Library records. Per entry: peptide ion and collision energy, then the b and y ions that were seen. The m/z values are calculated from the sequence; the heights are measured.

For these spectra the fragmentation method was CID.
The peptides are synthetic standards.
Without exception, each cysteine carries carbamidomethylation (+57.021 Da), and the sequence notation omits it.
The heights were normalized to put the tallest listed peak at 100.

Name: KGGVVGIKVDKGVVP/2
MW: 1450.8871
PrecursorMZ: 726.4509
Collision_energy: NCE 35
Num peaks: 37
215.139 1 y2
243.145 1 b3
314.207 1 y3
342.214 1 b4
357.213 1 y7^2
370.245 1 b8^2
371.229 1 y4
419.779 1 b9^2
441.282 2 b5
477.293 1 b10^2
477.803 1 y9^2
498.303 1 b6
499.324 2 y5
541.340 2 b11^2
555.848 1 y11^2
569.851 1 b12^2
605.382 1 y12^2
611.388 3 b7
614.351 1 y6
619.385 9 b13^2
662.403 1 y14^2
668.919 100 b14^2
713.419 1 y7
739.482 1 b8
838.551 1 b9
841.514 1 y8
953.578 2 b10
954.598 1 y9
1011.620 1 y10
1081.673 1 b11
1110.688 1 y11
1138.694 1 b12
1209.757 1 y12
1237.763 2 b13
1266.778 1 y13
1323.799 1 y14
1336.831 1 b14

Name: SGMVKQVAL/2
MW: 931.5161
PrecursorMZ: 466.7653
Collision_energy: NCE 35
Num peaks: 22
132.102 2 y1
145.061 1 b2
203.139 25 y2
252.136 1 b5^2
276.101 14 b3
302.207 3 y3
316.165 1 b6^2
329.218 1 y6^2
365.699 10 b7^2
375.170 27 b4
394.739 18 y7^2
401.218 100 b8^2
423.249 3 y8^2
430.266 3 y4
503.265 2 b5
558.361 33 y5
631.323 6 b6
657.429 26 y6
730.392 55 b7
788.470 2 y7
801.429 85 b8
845.491 1 y8

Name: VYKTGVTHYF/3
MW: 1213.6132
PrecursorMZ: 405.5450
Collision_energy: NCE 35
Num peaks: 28
166.086 4 y1
196.121 1 b3^2
233.608 1 y3^2
263.139 3 b2
275.155 1 b5^2
284.132 1 y4^2
324.689 3 b6^2
329.150 4 y2
333.666 1 y5^2
362.177 1 y6^2
375.213 1 b7^2
391.234 2 b3
412.701 1 y7^2
443.743 5 b8^2
466.208 1 y3
476.748 23 y8^2
492.282 1 b4
525.274 6 b9^2
549.303 11 b5
558.280 100 y9^2
567.256 5 y4
648.372 1 b6
666.325 1 y5
723.346 1 y6
749.419 1 b7
824.394 3 y7
886.478 1 b8
952.489 1 y8